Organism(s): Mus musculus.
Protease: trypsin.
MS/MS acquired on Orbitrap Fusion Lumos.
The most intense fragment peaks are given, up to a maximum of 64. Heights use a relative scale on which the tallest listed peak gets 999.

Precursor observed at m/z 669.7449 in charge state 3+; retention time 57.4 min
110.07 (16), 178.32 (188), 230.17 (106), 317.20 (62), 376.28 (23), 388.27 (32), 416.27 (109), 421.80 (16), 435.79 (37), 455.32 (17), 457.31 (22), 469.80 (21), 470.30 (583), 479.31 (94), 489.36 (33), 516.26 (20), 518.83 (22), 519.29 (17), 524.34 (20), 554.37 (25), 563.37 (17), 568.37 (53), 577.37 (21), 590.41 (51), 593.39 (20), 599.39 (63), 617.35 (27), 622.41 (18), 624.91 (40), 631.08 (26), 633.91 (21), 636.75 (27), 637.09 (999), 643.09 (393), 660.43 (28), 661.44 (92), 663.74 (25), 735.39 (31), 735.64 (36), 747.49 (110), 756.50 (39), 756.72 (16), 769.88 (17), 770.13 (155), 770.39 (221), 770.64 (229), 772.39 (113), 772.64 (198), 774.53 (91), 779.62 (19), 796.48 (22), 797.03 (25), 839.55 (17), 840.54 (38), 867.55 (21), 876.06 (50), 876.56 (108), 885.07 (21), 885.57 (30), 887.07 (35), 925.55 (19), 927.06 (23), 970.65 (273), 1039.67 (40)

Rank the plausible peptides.
[TMT6plex]-SVPK[TMT6plex]S[Phospho]PVLATK[TMT6plex]L
Certainty: very strong, 99%
Alternatives: none close

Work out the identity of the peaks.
{"y2 +K[TMT6plex]L": 489.36, "y3 +T": 590.41, "y4 +A": 661.44, "y5 +L": 774.53, "y7 +PV": 970.65, "y10^2 +PK[TMT6plex]S[Phospho]": 796.48, "b1 +[TMT6plex]-S": 317.20, "b2 +V": 416.27, "b4^2 +PK[TMT6plex]": 435.79, "b5^2 +S[Phospho]": 519.29, "b7^2 +PV": 617.35, "y8-H3PO4": 1039.67, "y10-H3PO4^2": 747.49, "y11-H3PO4^2": 797.03, "b5-H3PO4^2": 470.30, "b6-H3PO4^2": 518.83, "b7-H3PO4^2": 568.37, "b8-H3PO4^2": 624.91, "b9-H3PO4^2": 660.43, "a2": 388.27, "prec-H3PO4^3": 637.09, "prec-H2O^3": 663.74, "internal-PK[TMT6plex]": 455.32, "internal-PVLATK[TMT6plex]": 839.55, "tag ion": 230.17}

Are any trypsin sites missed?
The count is 2, after K4 and K11.